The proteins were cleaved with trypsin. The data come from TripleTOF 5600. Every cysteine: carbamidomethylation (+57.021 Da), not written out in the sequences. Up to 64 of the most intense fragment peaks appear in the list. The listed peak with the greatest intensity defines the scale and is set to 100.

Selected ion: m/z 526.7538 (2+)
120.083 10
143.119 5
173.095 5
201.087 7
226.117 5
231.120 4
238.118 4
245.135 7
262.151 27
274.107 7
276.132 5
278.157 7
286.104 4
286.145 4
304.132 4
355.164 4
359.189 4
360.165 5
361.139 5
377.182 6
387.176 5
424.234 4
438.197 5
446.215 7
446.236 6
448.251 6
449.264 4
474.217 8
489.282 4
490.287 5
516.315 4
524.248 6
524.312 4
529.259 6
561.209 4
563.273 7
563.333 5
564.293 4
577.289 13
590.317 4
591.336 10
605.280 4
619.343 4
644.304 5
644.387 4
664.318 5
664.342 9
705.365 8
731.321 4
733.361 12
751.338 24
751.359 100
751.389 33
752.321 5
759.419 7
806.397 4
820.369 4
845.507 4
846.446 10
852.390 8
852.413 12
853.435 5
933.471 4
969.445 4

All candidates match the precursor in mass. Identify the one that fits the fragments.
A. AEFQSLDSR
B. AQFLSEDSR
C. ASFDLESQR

Candidate A.

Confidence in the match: secure
Labelled peaks: y2 at 262.15; y3 at 377.18; y5 at 577.29; y6 at 705.37; y7 at 852.41; b2 at 201.09; a2 at 173.10; imm(F) at 120.08